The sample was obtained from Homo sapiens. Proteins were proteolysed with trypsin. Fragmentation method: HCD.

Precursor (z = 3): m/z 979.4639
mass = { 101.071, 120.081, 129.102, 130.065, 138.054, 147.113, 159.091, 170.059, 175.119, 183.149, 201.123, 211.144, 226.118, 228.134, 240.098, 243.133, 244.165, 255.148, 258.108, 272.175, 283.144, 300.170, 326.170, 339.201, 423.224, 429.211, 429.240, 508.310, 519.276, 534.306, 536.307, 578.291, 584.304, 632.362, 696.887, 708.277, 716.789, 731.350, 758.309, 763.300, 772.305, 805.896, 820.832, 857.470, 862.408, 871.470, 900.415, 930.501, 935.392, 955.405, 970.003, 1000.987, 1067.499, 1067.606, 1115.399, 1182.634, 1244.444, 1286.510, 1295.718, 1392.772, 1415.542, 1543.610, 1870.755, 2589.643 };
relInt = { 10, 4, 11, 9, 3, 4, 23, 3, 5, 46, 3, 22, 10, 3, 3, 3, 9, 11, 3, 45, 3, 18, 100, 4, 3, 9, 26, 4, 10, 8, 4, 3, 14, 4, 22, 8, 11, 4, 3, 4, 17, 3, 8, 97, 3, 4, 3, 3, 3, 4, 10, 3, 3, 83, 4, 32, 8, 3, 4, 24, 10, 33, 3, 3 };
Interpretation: WLETC[Carbamidomethyl]QHESDEQPLDPIPQISSTPK as its M+1 isotope
Confidence: probable
Next best: none
Calculated monoisotopic mass: 2934.3706 Da; Matched intensity: 85%; Cleavages seen: 14 of 24; Protein: Sperm-associated antigen 5 (SPAG5, Q96R06); Position in protein: 89-113; Protein's organism: Homo sapiens; Neutral mass: 2935.370 Da (M+1 peak)
Explained peaks:
imm Q 101.071
y1-H2O 129.102
y1 147.113
imm W 159.091
int. PL-CO 183.149
int. IS 201.123
int. PL 211.144
int. QP 226.118
int. EQ-H2O 240.098
int. LE 243.133
y2 244.165
int. EQ 258.108
a2 272.175
b2 300.170
int. PLD 326.170
int. QPL 339.201
int. PLDP 423.224
b3 429.211
y8 2+ 429.240
y5 519.276
y10 2+ 534.306
int. PLDPI 536.307
y6 632.362
y13 2+ 696.887
b11 2+ 708.277
b12-H2O 2+ 763.300
b12 2+ 772.305
b13 2+ 820.832
y8 857.470
b7 955.405
y10 1067.606
y11 1182.634
b10 1286.510
y12 1295.718
y13 1392.772
b11 1415.542
b12 1543.610